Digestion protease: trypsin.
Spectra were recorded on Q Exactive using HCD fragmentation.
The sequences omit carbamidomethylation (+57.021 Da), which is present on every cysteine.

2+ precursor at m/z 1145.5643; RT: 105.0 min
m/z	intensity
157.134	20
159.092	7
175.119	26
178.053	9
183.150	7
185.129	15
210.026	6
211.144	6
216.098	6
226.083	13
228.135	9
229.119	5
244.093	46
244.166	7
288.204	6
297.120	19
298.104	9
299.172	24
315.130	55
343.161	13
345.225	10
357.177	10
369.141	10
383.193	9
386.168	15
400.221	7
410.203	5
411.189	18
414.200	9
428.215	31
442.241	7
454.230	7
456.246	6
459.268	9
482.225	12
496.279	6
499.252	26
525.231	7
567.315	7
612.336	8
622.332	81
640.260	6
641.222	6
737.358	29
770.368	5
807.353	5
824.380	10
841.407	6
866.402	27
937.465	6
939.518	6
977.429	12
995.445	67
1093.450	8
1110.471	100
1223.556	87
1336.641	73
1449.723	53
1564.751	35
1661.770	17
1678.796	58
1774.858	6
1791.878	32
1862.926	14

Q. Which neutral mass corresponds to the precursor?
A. By the relation M = (m/z − 1.00728) × 2, M is 2289.114 Da.

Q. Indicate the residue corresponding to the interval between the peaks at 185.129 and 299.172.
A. Delta = 114.043; match: asparagine (N) (residue mass 114.043).

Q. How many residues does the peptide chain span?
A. The peptide is 20 residues long.

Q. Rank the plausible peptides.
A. AINEALNDLLIDEEDYNGLR
Confidence: almost certain, 99%
Also possible: nothing close

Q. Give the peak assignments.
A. y9+ (1110.471); y10+ (1223.556); y5+ (622.332); y11+ (1336.641); y8+ (995.445); y14+ (1678.796); int NEA (315.130); y12+ (1449.723); int NE (244.093); y13+ (1564.751); y15+ (1791.878); b4+ (428.215); y6+ (737.358); y7+ (866.402); y1+ (175.119); b5+ (499.252); b3+ (299.172); a2+ (157.134); int NEA-H2O (297.120); b4-NH3+ (411.189); y14-NH3+ (1661.770); b2+ (185.129); y16+ (1862.926); int NE-H2O (226.083); int LND (343.161); b5-NH3+ (482.225); y8-H2O+ (977.429); b8-NH3+ (824.380); y3+ (345.225); int INE (357.177); int IN (228.135); y4+ (459.268); int ALND (414.200); y9-NH3+ (1093.450); b6+ (612.336); y4-NH3+ (442.241); a4+ (400.221); y15-NH3+ (1774.858); b8+ (841.407); b9-NH3+ (937.465); int LNDL (456.246); y2+ (288.204); int NE-CO (216.098); b4-H2O+ (410.203); int DL (229.119)

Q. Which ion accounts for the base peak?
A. Ion y9+ is the peak at m/z 1110.471: the last 9 residues (DEEDYNGLR), charge 1+.

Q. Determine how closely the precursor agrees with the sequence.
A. Taking 1145.5635 as the calculated m/z, the error equals +0.7 ppm.

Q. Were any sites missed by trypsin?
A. No site was missed.

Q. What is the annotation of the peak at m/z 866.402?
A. m/z 866.402 is identified as y7+, representing the last 7 residues (EDYNGLR), charge 1+.